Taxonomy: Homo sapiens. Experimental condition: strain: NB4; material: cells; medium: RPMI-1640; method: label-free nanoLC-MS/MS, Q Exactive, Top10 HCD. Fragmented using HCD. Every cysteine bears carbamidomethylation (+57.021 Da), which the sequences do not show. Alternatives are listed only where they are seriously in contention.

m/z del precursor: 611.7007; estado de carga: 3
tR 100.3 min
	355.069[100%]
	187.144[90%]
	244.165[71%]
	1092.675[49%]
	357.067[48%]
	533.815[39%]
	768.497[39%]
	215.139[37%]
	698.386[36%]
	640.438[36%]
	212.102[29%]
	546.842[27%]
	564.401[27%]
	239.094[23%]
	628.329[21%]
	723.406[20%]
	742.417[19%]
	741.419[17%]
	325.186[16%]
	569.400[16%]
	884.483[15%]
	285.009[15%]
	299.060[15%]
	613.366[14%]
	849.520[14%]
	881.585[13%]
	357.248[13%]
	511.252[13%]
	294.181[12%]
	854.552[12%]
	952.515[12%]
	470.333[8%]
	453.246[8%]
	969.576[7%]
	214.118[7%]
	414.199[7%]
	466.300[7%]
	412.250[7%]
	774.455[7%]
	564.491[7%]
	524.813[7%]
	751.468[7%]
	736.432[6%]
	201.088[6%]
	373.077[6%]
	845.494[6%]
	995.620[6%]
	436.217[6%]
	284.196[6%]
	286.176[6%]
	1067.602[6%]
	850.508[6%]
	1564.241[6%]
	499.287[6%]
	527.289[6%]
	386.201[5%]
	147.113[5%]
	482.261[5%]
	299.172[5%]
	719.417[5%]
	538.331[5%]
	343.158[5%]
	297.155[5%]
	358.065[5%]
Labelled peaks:
* 147.113 = y1
* 244.165 = y2
* 357.248 = y3
* 470.333 = y4
* 569.400 = y5
* 640.438 = y6
* 768.497 = y7
* 881.585 = y8
* 995.620 = y9
* 1092.675 = y10
* 546.842 = y10^2
* 774.455 = y15^2
* 215.139 = b2
* 286.176 = b3
* 628.329 = b7
* 741.419 = b8
* 952.515 = b10
* 751.468 = y7-NH3
* 538.331 = y10-NH3^2
* 511.252 = b6-H2O
* 723.406 = b8-H2O
* 187.144 = a2
* 201.088 = internal AQ[Deamidated]
* 212.102 = internal PN
* 214.118 = internal GGV
* 284.196 = internal AVL
* 299.172 = internal QAV
* 325.186 = internal LPN
* 343.158 = internal Q[Deamidated]GGV
* 453.246 = internal PNIQ
Ranking:
* TIAQ[Deamidated]GGVLPNIQAVLLPK, probability 0.99
Modifications: deamidation on Q4
Elemental formula: C84H145N21O24
Error: +1.7 ppm
Observed mass: 1832.080 Da
Order not fixed by the main ion series: T1-I2, Q4-V7